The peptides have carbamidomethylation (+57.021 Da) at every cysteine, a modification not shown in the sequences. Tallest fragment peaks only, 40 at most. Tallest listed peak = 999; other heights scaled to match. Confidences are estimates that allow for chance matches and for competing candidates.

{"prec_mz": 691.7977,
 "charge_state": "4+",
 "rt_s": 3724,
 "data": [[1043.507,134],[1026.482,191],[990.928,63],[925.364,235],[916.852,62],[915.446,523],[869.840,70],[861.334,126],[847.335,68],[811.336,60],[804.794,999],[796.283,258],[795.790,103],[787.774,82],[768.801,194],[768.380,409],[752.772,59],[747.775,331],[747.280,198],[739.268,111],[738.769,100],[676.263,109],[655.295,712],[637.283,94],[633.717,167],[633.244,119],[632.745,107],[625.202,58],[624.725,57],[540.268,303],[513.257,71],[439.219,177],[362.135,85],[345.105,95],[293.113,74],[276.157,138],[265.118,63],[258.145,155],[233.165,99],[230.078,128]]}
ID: NDDYYLASGDNINDIQFIDTYEK + a calcium ion in place of two protons (+37.947 Da) (site open)
ID confidence: tentative
Fragment matches: 276.157 [y2] | 439.219 [y3] | 540.268 [y4] | 655.295 [y5] | 768.380 [y6] | 915.446 [y7] | 1043.507 [y8] | 990.928 [y17(2+)] | 230.078 [b2] | 345.105 [b3] | 258.145 [y2-18] | 637.283 [y5-18] | 1026.482 [y8-17] | 513.257 [y8-18(2+)] | 925.364 [b8-17] | 265.118 [int. TY] | 293.113 [int. YE]

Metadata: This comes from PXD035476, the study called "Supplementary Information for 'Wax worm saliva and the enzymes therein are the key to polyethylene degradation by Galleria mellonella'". Sample from Galleria mellonella. Sample conditions: material: saliva; time: larva; medium: beeswax. Protein digestion was performed with trypsin. Spectra from Q Exactive HF.